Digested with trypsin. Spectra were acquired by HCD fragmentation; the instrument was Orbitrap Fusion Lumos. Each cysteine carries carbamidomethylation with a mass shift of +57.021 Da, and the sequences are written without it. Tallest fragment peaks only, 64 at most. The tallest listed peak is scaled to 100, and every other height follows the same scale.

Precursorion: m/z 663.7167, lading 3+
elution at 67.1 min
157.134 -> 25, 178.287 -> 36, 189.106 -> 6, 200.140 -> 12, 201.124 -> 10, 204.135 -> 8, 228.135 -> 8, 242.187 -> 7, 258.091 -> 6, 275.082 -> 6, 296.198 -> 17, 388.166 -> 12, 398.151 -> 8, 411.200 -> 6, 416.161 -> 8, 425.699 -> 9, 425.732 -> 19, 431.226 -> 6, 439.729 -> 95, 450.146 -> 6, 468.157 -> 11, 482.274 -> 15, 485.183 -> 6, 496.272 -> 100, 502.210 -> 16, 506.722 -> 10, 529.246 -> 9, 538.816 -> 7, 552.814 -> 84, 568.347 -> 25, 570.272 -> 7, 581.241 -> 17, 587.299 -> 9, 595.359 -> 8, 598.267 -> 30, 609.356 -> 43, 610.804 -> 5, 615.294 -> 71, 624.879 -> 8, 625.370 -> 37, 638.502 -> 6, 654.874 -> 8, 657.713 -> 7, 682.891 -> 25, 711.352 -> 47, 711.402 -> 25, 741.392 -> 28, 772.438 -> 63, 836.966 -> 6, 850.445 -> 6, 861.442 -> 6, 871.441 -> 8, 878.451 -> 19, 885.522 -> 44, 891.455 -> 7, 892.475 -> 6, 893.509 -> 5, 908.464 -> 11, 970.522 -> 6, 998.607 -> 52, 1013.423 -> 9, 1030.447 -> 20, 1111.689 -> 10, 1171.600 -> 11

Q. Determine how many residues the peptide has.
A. Peptide length = 19 residues.

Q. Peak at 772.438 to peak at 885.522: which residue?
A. The distance between the peaks is 113.084, which fits the residue mass of leucine or isoleucine (L/I), 113.084.

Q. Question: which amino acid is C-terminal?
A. Lysine, symbol K.

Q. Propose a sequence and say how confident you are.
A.
- LRGDALDHLLIFGPPGLGK	firm

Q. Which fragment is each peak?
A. 496.272: b9++ | 439.729: b8++ | 552.814: b10++ | 772.438: y8 | 998.607: y10 | 885.522: y9 | 609.356: b11++ | 625.370: y7 | 741.392: b7 | 568.347: y6 | 711.402: b13++ | 682.891: b12++ | 878.451: b8 | 1111.689: y11 | 228.135: internal GLG | 624.879: y12++ | 204.135: y2 | 657.713: precursor-H2O+++ | 836.966: b16++ | 893.509: b17++

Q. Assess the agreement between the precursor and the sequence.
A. The calculated m/z is 663.7142, so the error is +3.8 ppm.

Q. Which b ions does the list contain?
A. b7, b8, b9, b10, b11, b12, b13, b16 and b17.